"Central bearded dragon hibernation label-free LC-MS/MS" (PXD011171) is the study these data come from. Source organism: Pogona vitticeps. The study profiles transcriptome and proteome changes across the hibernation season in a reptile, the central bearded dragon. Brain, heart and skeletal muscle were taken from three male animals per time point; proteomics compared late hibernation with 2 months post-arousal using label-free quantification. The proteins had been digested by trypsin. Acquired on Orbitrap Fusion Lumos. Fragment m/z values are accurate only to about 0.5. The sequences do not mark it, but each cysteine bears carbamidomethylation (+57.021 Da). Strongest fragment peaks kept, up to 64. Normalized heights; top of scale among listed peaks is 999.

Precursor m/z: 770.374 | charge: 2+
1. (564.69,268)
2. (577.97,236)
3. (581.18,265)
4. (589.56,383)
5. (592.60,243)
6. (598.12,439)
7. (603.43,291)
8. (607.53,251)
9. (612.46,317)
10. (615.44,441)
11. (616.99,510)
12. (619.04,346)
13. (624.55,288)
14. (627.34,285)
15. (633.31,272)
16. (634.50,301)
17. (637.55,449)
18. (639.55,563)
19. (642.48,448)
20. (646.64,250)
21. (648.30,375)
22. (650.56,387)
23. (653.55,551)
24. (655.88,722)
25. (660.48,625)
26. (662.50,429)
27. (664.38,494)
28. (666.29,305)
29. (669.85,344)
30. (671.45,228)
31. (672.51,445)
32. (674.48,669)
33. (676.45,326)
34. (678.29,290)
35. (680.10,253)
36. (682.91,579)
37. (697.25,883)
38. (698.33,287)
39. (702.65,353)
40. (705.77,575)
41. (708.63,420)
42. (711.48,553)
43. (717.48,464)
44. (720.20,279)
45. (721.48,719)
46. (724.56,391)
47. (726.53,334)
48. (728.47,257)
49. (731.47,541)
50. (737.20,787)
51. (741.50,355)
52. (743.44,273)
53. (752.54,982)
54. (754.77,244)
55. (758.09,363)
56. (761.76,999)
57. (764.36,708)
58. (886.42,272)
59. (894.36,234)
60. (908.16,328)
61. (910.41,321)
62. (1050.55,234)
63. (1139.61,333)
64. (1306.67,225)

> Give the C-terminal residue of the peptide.
Lysine (K).

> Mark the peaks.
{"910.41": "y7+", "1139.61": "y9+ +ND", "1050.55": "b9+", "1306.67": "b11+ +KQ", "761.76": "precursor-H2O++"}

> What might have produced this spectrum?
SQNANDKYEKQSK
Estimated probability: 99%